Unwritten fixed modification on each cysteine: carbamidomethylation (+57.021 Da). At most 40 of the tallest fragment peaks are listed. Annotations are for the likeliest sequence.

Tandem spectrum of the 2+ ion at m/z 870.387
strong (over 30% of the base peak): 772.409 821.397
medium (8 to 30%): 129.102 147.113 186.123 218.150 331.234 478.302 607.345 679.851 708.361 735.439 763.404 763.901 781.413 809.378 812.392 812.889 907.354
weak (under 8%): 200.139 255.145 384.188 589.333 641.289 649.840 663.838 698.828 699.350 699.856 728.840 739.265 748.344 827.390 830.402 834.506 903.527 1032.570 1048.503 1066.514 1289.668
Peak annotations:
129.10: y1-18
147.11: y1
186.12: b2
200.14: y2-18
218.15: y2
255.15: b3-98
331.23: y3
384.19: b4-98
478.30: y4
589.33: y5-18
607.35: y5
641.29: b6-98
728.84: y12-98(2+)
735.44: y6
739.27: b6
748.34: b13-98(2+)
821.40: precursor-98(2+)
834.51: y7
903.53: y8-98
907.35: b8-98
1032.57: y9-98
1289.67: y11-98
Rank 1: KGS[+79.9663]EQES[+79.9663]VKEFLAK 0.99
Share of listed intensity explained: 49% | Measured neutral mass: 1738.759 Da | Order not shown by the fragments: K1-G2, S3-E6

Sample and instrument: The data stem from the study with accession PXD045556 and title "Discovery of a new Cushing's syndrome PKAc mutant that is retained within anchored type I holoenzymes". Species in the dataset: Escherichia coli and Homo sapiens. Sample conditions: material: purified recombinant PKA catalytic subunit; genotype: wild type PKAc; method: nano-LC C18, Orbitrap Fusion, HCD DDA.